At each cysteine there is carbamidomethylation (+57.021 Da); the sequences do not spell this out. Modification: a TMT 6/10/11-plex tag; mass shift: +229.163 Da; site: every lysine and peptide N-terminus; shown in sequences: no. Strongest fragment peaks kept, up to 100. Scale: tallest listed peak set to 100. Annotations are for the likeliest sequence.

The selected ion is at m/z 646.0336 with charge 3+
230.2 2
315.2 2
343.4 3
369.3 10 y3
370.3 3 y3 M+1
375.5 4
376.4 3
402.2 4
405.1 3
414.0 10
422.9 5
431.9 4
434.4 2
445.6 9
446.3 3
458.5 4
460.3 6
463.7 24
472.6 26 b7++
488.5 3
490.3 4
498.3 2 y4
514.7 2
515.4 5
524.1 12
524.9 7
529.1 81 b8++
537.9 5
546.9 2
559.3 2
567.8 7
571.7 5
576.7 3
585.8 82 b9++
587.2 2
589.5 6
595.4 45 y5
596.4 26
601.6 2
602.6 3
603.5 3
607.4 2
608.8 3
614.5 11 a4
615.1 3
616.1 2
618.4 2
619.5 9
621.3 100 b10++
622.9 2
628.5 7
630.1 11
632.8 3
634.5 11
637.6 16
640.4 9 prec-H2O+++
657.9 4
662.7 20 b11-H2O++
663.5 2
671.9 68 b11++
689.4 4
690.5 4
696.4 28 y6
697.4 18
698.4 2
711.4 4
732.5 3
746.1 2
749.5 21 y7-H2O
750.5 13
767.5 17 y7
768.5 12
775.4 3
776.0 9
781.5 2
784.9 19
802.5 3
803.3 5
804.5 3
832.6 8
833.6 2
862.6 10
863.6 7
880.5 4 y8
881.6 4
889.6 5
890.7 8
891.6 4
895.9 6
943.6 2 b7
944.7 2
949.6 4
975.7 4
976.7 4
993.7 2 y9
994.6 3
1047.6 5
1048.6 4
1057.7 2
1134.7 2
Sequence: HAGFTTVLLATPEPPR, 99%
Formula: C86[13C]4H143N22[15N]O24
Monoisotopic mass: 1935.0781 Da
Precursor error: +0.5 ppm
Intensity explained: 54%
Organism: Homo sapiens

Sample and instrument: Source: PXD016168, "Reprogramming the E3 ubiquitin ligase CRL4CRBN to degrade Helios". This one is from Homo sapiens. The peptides result from digestion with trypsin. Precursors were fragmented using CID; instrument: Orbitrap Fusion Lumos. MS2 resolution: low (0.5 m/z tolerance).